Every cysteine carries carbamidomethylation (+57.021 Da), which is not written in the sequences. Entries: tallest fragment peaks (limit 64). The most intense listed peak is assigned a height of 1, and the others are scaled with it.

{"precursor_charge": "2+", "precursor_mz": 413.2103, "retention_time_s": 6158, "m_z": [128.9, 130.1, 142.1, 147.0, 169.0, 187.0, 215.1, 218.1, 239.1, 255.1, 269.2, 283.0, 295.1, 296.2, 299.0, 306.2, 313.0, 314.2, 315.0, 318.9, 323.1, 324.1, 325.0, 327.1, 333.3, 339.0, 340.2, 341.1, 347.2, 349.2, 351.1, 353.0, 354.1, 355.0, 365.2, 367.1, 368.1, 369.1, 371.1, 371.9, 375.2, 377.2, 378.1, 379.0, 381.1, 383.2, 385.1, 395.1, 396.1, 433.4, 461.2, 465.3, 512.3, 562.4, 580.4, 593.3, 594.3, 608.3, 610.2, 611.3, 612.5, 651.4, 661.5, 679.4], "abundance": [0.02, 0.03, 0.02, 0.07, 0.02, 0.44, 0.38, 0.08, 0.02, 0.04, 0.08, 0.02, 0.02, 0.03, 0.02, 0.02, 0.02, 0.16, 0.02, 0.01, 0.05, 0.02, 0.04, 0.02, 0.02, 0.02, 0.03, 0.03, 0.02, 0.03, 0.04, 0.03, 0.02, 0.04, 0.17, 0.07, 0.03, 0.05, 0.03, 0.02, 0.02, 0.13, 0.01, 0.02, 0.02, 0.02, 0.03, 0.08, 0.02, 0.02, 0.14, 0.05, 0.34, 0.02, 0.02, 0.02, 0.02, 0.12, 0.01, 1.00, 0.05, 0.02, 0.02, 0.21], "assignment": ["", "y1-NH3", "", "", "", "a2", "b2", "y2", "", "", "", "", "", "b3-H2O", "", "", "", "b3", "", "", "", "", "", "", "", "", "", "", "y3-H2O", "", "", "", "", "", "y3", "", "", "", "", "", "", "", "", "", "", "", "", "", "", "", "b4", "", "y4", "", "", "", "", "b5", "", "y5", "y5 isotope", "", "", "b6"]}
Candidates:
  DVVFFAQ	0.99
Modifications: none
Elemental formula: C40H56N8O11
Intensity explained: 68%
Bonds covered: 5 of 6
Taxon: Schizosaccharomyces pombe
Measured neutral mass: 824.406 Da

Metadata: Sample origin: Schizosaccharomyces pombe OY26. Sample details: strain: oy26; material: whole cell lysate; extract: in-gel digest with AspN. Protease used: Asp-N. The instrument in this experiment was LTQ Orbitrap Elite; ions were fragmented by CID. The fragment scans are low resolution (about ±0.5 m/z).